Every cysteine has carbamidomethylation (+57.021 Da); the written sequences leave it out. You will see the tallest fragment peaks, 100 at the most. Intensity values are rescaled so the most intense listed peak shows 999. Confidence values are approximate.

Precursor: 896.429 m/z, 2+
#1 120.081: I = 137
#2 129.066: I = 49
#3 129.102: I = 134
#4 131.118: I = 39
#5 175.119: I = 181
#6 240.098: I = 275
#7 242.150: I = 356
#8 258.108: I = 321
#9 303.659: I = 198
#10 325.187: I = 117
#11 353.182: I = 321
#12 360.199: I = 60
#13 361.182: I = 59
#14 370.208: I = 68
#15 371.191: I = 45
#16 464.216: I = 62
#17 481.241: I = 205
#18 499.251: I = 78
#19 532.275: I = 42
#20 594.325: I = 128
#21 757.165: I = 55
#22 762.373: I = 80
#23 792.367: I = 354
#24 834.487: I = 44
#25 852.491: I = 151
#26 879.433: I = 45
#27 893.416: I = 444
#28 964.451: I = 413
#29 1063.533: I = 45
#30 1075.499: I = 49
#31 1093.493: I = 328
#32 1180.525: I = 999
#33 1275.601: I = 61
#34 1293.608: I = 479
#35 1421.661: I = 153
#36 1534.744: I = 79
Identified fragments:
m/z 175.119: y1
m/z 361.182: y3
m/z 792.367: y7
m/z 893.416: y8
m/z 964.451: y9
m/z 1093.493: y10
m/z 1180.525: y11
m/z 1293.608: y12
m/z 1421.661: y13
m/z 1534.744: y14
m/z 258.108: b2
m/z 371.191: b3
m/z 499.251: b4
m/z 1275.601: y12-H2O
m/z 240.098: b2-H2O
m/z 353.182: b3-H2O
m/z 481.241: b4-H2O
m/z 594.325: b5-H2O
m/z 242.150: int QL
m/z 370.208: int QLQ
Peptide: EQLQLSEATGTCLGER (0.99)
Formula: C72H122N22O29S; Monoisotopic mass: 1790.8469 Da; Bonds covered: 10 of 15; Protein match: Germinal-center associated nuclear protein (MCM3AP, O60318); Protein's organism: Homo sapiens; Observed mass: 1790.843 Da; Residues whose order the peaks leave open: E1-Q2, G10-L13, G14-E15

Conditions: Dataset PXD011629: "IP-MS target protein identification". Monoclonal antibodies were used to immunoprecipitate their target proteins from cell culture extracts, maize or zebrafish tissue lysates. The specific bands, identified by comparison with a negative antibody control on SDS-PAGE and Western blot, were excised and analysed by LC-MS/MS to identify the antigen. Conditions of this sample: material: SDS-PAGE gel band of immunoprecipitate; treatment: immunoprecipitation with monoclonal antibody; extract: antibody pull-down, in-gel digest. The protease here was trypsin. Ions fragmented via HCD.